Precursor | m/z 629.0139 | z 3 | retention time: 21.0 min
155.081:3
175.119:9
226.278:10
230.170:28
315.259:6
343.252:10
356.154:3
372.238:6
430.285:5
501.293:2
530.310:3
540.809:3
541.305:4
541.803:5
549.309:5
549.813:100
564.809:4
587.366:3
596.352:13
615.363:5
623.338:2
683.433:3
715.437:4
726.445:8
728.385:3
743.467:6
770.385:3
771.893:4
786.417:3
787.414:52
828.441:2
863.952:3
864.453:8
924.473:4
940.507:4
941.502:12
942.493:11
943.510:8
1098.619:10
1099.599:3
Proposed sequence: (+229.16)-LSGQGDPGSNPNK(+229.16)R
Confidence: 99%
Also possible: n/a
Mods: a TMT 6/10/11-plex tag on the N-terminus and a TMT 6/10/11-plex tag on K13; Formula: C73[13C]8H135N23[15N]2O26; Precursor error: -1.1 ppm; Share of listed intensity explained: 77%; Bond coverage: 8 of 13; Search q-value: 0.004; Precursor neutral mass: 1884.020 Da; Cleavage: one end was not made by the enzyme
Peaks accounted for:
y1	175.119
y4	743.467
y4^2	372.238
y7^2	501.293
y8	1098.619
y8^2	549.813
y12^2	728.385
y13^2	771.893
b1	343.252
b2	430.285
b4	615.363
b6	787.414
b8	941.502
y4-NH3	726.445
y8-H2O^2	540.809
y8-NH3^2	541.305
b6-NH3	770.385
b8-NH3	924.473
a1	315.259
a4	587.366
precursor-NH3^3	623.338
internal-PG	155.081
internal-PGSN	356.154
whole tag	230.170

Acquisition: Source organism: Homo sapiens. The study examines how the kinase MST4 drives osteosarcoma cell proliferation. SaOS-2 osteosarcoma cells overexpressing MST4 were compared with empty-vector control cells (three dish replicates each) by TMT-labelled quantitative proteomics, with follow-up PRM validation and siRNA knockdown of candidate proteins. Recorded for this sample: strain: SaOS-2; material: osteosarcoma cells; tmt mix: MST4 overexpression and empty vector control, three replicates each. Enzyme used for proteolysis: trypsin. MS/MS on Orbitrap Fusion, fragmentation by HCD.